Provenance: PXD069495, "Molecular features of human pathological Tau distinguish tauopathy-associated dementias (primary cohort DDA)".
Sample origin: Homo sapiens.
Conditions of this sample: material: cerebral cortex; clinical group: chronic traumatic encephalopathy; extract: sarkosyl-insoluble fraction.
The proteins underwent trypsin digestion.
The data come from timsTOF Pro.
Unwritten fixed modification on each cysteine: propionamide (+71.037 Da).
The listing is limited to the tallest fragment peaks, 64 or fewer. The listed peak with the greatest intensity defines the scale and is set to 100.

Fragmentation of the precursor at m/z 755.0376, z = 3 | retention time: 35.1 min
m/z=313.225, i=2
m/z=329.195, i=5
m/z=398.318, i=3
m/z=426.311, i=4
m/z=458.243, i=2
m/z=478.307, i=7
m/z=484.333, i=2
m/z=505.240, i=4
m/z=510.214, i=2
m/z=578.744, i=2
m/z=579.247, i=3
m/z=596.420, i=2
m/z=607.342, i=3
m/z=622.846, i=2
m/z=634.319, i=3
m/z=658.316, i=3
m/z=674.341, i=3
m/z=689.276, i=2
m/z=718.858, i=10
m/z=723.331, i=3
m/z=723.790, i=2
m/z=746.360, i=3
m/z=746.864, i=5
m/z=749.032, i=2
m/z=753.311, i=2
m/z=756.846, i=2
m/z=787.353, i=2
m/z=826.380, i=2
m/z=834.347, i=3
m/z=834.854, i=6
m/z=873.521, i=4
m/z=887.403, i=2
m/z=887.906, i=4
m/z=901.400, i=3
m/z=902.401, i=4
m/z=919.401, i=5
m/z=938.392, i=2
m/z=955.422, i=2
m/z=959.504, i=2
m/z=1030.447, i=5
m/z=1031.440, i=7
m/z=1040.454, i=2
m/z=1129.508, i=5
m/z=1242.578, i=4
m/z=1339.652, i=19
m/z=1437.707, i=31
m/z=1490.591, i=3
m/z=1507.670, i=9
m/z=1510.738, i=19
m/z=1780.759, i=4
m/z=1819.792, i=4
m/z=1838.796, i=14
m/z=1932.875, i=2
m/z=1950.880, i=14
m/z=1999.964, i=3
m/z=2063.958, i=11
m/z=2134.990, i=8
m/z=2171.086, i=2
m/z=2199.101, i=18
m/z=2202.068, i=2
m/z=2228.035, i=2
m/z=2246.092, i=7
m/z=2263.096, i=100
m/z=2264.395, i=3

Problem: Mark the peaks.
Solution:
* 505.240 = y5
* 510.214 = y9(2+)
* 578.744 = y10(2+)
* 834.347 = y14(2+)
* 1780.759 = y15
* 919.401 = y16(2+)
* 1950.880 = y17
* 2063.958 = y18
* 2134.990 = y19
* 313.225 = b3
* 426.311 = b4
* 596.420 = b6
* 873.521 = b8
* 622.846 = b11(2+)
* 826.380 = y8-CH4SO
* 955.422 = y9-CH4SO
* 1819.792 = y16-H2O
* 887.403 = y16-CH4SO(2+)
* 1932.875 = y17-H2O
* 1999.964 = y18-CH4SO
* 749.032 = precursor-H2O(3+)
* 2263.096 = precursor
* 579.247 = y10(2+) 13C
* 834.854 = y14(2+) 13C
* 887.906 = y16-CH4SO(2+) 13C

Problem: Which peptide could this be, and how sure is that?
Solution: KAIIGLYNYAHEM[+15.9949]THGASDR
Certainty: near certain

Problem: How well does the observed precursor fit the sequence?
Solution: A theoretical m/z of 755.0357 puts the error at +2.6 ppm.

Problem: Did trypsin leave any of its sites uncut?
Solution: Missed after K1; count 1.

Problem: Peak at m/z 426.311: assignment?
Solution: The ion b4 accounts for m/z 426.311: the first 4 residues (KAII), charge 1+.

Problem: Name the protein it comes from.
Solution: Nck-associated protein 1 (NCKAP1, Q9Y2A7), residues 154 to 173.